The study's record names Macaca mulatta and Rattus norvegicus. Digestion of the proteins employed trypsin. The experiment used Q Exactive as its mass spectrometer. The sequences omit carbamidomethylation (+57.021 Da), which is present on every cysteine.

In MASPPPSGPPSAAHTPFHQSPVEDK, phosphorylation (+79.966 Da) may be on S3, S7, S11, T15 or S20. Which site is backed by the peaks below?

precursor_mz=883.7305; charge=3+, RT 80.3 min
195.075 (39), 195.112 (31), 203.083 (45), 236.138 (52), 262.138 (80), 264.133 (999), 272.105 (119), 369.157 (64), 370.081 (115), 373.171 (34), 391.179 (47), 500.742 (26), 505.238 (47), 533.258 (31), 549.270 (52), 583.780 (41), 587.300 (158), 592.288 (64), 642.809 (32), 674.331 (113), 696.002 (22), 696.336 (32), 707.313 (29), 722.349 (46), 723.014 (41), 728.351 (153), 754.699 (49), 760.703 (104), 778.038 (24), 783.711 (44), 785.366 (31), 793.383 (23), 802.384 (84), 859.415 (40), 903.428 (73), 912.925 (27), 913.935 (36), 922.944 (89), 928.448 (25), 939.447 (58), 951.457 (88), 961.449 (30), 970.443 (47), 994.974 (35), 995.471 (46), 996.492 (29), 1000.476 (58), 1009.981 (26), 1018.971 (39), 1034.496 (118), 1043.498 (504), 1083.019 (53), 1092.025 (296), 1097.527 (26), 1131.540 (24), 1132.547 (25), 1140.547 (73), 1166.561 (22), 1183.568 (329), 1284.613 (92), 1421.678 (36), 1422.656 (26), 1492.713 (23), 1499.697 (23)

S3 fits b3 at 370.081, y20^2 at 1043.498 and y21^2 at 1092.025; the alternative, S7, fails to. Compatible with b3 at 370.081, y20^2 at 1043.498 and y21^2 at 1092.025: S3. Not compatible: S11. The ion evidence from b3 at 370.081, y20^2 at 1043.498 and y21^2 at 1092.025 matches a modified S3 and not a modification on T15. The site turns out to be S3: MAS[Phospho]PPPSGPPSAAHTPFHQSPVEDK.

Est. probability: 99%
Peak annotations:
  1043.50 y20^2
  1183.57 y10
  1092.03 y21^2
  587.30 y5
  272.11 b3-98
  1034.50 y20-18^2
  370.08 b3
  674.33 y6
  760.70 y22^3
  1284.61 y11
  922.94 y17^2
  951.46 y18^2
  802.38 y7
  262.14 y2
  1140.55 y22^2
  592.29 y10^2
  369.16 b4-98
  939.45 y8
  1083.02 y21-18^2
  391.18 y3
  995.47 y19^2 iso1
  203.08 b2
  583.78 y10-17^2
  1421.68 y12
  913.94 y17-18^2
  994.97 y19^2
  373.17 y3-18
  642.81 y11^2
  195.11 int(PP)
  785.37 y7-17
  707.31 b8-98
  1131.54 y22-18^2
  1492.71 y13